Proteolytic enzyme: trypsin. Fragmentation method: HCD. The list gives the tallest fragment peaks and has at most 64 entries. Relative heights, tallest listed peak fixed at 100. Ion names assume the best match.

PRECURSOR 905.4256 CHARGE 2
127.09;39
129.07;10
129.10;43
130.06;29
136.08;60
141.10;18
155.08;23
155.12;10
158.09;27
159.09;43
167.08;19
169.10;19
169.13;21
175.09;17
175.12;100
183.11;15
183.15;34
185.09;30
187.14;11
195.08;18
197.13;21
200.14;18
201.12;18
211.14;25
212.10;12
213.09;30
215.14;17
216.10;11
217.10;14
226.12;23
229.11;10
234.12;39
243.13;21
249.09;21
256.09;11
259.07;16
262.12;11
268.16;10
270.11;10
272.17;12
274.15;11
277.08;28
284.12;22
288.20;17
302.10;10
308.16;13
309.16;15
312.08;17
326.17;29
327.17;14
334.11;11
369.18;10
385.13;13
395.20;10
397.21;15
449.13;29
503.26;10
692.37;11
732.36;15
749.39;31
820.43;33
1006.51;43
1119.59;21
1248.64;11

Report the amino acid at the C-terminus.
R, arginine.

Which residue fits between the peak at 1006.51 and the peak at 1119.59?
The gap is 113.08, which matches leucine or isoleucine (L/I), residue mass 113.08.

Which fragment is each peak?
y1 +R (175.12), y3 +GY (395.20), y6 +PLS (692.37), y7 +G (749.39), y8 +A (820.43), y9 +W (1006.51), y10 +I (1119.59), y11 +E (1248.64), b2 +M(+15.99)E (277.08), b3 +G (334.11), b4 +D (449.13), y1-NH3 (158.09), y7-NH3 (732.36), b2-CH4SO (213.09), b2-H2O (259.07), b3-CH4SO (270.11), b4-CH4SO (385.13), a2 (249.09), internal AGP (226.12), internal GPL (268.16), internal EGD (302.10), imm Y (136.08), imm W (159.09)

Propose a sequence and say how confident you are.
M(+15.99)EGDLEIWAGPLSGYR
Probability correct: 99%

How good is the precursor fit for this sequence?
The calculated m/z equals 905.4274; accordingly, the error equals -2.0 ppm.